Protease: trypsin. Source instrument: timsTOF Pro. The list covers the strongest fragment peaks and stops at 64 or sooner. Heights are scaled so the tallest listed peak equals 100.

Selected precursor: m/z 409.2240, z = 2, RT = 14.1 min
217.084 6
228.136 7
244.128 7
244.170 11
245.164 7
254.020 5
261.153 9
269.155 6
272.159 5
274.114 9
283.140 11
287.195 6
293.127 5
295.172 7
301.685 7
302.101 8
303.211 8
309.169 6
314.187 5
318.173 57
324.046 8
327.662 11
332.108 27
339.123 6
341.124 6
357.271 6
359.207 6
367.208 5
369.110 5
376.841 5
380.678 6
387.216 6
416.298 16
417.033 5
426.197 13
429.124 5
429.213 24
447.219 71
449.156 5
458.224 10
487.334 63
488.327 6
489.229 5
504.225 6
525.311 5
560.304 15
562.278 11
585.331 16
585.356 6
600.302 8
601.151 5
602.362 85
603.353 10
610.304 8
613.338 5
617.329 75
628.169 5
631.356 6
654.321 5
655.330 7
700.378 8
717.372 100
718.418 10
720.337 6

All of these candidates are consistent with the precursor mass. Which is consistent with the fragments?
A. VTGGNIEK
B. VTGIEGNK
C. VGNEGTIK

The answer is B, VTGIEGNK. A count of matched b and y ions gives 4 for A, 6 for B and 0 for C.

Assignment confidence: 0.99
Identified fragments: 244.13: y2-NH3, 261.15: y2, 272.16: int TGI, 309.17: y6^2+, 318.17: y3, 429.21: y4-H2O, 447.22: y4, 560.30: y5, 600.30: y6-NH3, 617.33: y6, 654.32: b7-NH3